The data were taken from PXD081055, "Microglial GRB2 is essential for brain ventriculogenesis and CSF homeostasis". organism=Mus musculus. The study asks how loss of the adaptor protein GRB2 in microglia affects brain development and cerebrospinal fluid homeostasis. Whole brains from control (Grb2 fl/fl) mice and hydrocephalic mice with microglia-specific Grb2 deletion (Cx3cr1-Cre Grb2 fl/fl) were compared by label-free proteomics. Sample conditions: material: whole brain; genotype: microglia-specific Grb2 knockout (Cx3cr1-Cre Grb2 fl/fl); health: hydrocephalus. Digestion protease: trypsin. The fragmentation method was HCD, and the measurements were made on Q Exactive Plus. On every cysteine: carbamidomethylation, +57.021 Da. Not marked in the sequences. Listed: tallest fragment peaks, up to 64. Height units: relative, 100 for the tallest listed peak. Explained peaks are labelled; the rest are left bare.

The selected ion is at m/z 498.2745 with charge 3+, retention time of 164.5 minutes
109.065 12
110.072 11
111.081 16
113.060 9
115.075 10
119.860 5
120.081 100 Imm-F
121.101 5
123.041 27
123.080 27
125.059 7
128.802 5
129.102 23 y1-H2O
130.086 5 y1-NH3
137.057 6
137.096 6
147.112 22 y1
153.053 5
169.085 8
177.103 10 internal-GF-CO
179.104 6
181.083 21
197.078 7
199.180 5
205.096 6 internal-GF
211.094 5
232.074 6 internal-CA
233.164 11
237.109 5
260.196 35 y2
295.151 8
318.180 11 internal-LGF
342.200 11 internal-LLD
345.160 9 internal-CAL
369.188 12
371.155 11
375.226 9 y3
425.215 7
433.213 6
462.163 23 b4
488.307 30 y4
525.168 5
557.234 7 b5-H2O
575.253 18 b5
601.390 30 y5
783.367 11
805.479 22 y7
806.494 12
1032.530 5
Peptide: TECALLGFLLDLK (prob. 99%)
PTMs: only the fixed ones; Mass error: +0.6 ppm; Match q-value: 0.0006; Species: Mus musculus; Neutral mass: 1491.802 Da